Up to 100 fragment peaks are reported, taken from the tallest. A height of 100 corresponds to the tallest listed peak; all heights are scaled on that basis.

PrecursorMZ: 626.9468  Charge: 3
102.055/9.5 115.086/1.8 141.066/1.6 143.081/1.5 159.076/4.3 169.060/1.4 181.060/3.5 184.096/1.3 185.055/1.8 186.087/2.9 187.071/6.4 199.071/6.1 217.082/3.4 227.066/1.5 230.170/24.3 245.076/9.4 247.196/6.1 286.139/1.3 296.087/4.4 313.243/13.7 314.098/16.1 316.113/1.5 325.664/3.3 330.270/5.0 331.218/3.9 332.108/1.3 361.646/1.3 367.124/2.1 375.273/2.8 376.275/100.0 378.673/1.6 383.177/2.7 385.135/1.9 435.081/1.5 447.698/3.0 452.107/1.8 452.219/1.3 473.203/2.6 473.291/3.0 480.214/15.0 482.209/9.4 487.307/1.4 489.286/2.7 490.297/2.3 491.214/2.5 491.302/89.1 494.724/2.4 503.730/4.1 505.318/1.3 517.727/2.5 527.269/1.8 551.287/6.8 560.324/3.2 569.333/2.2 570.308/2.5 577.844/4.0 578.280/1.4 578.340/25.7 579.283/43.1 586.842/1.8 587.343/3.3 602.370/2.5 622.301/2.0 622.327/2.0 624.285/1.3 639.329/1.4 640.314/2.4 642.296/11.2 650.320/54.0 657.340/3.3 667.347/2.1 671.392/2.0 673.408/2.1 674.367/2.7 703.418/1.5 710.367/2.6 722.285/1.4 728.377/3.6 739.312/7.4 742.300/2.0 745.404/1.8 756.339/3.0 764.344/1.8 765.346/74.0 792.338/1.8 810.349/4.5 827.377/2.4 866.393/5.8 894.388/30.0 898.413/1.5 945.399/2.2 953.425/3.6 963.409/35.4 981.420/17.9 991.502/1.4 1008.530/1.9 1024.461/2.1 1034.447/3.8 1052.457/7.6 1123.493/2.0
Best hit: [TMT6plex]-TC[Methylthio]VADESAANC[Trioxidation]DK[TMT6plex]
ID confidence: 0.90
Elemental formula: C67[13C]8H125N17[15N]2O30S3 | Monoisotopic mass: 1877.8211 Da | Error: -1.3 ppm | Explained intensity: 78% | Cleavages seen: 12 of 12 | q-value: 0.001 | Protein: Albumin (Alb, P07724) | Residues: 76-88 | Species: Mus musculus | Residues whose order the peaks leave open: none
Fragment assignments:
376.275 → y1
491.302 → y2
765.346 → b5
650.320 → b4
579.283 → b3
963.409 → b7-H2O
894.388 → b6
230.170 → intact tag
981.420 → b7
314.098 → internal-DES-H2O
480.214 → b2
642.296 → y3
102.055 → Imm-E
245.076 → internal-DE
1052.457 → b8
739.312 → y4-NH3
551.287 → a3
187.071 → internal-AD
199.071 → internal-ES-H2O
866.393 → a6
810.349 → y5-NH3
159.076 → internal-SA
331.218 → b1
1034.447 → b8-H2O
953.425 → a7
217.082 → internal-ES
756.339 → y4
473.291 → y2-H2O
186.087 → internal-AN
827.377 → y5
1024.461 → a8
622.327 → a4
1123.493 → b9
452.107 → internal-ANC[Trioxidation]D
115.086 → internal-AA-CO
378.673 → y4++
141.066 → internal-SA-H2O
898.413 → y6
143.081 → internal-AA
316.113 → internal-ADE
227.066 → internal-DE-H2O
624.285 → y3-H2O
452.219 → a2
332.108 → internal-DES
286.139 → internal-VAD

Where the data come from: The sample material stems from Mus musculus. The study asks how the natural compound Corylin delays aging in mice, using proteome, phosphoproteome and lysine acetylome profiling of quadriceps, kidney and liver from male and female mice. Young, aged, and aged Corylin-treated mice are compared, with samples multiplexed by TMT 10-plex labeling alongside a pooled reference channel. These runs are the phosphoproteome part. Proteins were digested with trypsin. Which instrument? Orbitrap Fusion Lumos.